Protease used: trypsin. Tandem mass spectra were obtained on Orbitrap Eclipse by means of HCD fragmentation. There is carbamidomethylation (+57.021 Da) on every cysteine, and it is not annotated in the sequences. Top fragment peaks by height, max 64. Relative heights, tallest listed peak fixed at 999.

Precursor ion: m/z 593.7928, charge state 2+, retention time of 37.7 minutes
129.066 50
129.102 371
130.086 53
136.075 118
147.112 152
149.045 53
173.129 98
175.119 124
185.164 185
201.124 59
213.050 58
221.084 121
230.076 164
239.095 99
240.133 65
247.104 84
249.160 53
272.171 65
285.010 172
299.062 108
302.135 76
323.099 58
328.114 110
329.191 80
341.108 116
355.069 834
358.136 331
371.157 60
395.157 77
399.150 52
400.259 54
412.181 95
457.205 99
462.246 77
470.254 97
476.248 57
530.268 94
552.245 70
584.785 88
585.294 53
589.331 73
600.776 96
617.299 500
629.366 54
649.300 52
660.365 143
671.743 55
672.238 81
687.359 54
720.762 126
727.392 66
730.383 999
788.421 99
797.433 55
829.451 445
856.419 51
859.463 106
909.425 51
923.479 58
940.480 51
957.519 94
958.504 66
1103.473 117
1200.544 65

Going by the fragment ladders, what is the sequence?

Neutral mass 1185.571 Da (precursor m/z 593.7928, 2+).

y series, read from the C-terminus, starting from water plus a proton (19.018):
y1 175.119: +156.101 = R
y2 272.171: +97.052 = P
y3 329.191: +57.020 = G
y5 530.268: +201.077 = a gap, perhaps N + S
y6 617.299: +87.031 = S
y7 730.383: +113.084 = L/I
y8 829.451: +99.068 = V
y9 957.519: +128.068 = Q
What remains between the final y ion and the whole peptide (MH+)? 229.06 = a gap, perhaps D + N

Series: b; read from: N-terminus; start: a proton (1.007):
b2 230.076: +229.069 = a gap, perhaps D + N
b3 358.136: +128.060 = Q
b4 457.205: +99.069 = V

These steps get as far as [229.069 Da]QVLS[201.077 Da]GPR, leaving the gaps open. L is written for L/I.

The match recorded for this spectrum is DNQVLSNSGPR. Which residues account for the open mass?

229.069 = DN (calculated 229.070)
201.077 = NS (calculated 201.075)
The whole peptide comes to 1185.574 Da, against 1185.571 measured.

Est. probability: 0.99
Fragment matches: y7 (730.383), y6 (617.299), y8 (829.451), b3 (358.136), b2 (230.076), y1 (175.119), b3-17 (341.108), b4 (457.205), int(LS-28) (173.129), y9-18(2+) (470.254), y5 (530.268), y9 (957.519), p-18(2+) (584.785), y3 (329.191), y2 (272.171), int(LS) (201.124), b2-17 (213.050), y9-17 (940.480)